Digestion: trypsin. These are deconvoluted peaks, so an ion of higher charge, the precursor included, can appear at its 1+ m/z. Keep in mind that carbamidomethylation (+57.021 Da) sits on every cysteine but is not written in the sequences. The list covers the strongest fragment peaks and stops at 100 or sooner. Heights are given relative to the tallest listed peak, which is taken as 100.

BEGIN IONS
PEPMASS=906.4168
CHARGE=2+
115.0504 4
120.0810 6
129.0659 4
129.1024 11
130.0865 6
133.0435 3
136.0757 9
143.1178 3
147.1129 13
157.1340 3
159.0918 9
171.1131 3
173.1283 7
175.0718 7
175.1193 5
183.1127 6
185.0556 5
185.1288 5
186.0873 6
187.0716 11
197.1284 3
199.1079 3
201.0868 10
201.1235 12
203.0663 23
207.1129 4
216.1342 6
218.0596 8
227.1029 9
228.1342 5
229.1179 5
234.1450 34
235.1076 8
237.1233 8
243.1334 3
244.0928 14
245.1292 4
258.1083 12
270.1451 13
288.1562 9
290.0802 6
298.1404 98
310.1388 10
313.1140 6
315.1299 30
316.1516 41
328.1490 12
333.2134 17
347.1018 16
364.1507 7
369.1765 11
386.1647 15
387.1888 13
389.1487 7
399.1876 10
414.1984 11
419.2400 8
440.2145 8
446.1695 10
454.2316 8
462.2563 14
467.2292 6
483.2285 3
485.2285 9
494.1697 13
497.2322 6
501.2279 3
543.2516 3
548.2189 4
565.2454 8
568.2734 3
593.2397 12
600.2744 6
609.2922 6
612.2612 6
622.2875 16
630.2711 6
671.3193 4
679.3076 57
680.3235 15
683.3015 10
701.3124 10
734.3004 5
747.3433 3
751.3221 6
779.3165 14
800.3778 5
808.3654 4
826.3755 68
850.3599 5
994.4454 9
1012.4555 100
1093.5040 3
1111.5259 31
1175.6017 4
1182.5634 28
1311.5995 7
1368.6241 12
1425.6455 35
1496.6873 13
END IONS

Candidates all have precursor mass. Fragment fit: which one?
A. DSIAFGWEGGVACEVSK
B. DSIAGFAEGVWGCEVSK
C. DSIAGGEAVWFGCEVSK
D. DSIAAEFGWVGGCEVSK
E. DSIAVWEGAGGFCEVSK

(C)

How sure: firm
Labelled peaks: y1 at 147.1129; y2 at 234.1450; y3 at 333.2134; y4 at 462.2563; y5 at 622.2875; y6 at 679.3076; y7 at 826.3755; y8 at 1012.4555; y9 at 1111.5259; y10 at 1182.5634; y11 at 1311.5995; y12 at 1368.6241; y13 at 1425.6455; y14 at 1496.6873; b2 at 203.0663; b3 at 316.1516; b4 at 387.1888; b6 at 501.2279; b7 at 630.2711; b8 at 701.3124; b9 at 800.3778; y1-H2O at 129.1024; y1-NH3 at 130.0865; y2-H2O at 216.1342; y7-H2O at 808.3654; y8-H2O at 994.4454; y9-H2O at 1093.5040; b2-H2O at 185.0556; b3-H2O at 298.1404; b4-H2O at 369.1765; b7-H2O at 612.2612; b8-H2O at 683.3015; a2 at 175.0718; a3 at 288.1562; GG internal at 115.0504; AG internal at 129.0659; AV-CO internal at 143.1178; IA-CO internal at 157.1340; AV internal at 171.1131; SI-CO internal at 173.1283; SI-H2O internal at 183.1127; IA internal at 185.1288; AGG internal at 186.0873; GE internal at 187.0716; EA internal at 201.0868; SI internal at 201.1235; GC internal at 218.0596; EV internal at 229.1179; GGE internal at 244.0928; GEA internal at 258.1083; CE internal at 290.0802; AGGE internal at 315.1299; GCE internal at 347.1018; CEV internal at 389.1487; GCEV internal at 446.1695; FGCE internal at 494.1697; imm(F) at 120.0810; imm(C(cam)) at 133.0435; imm(W) at 159.0918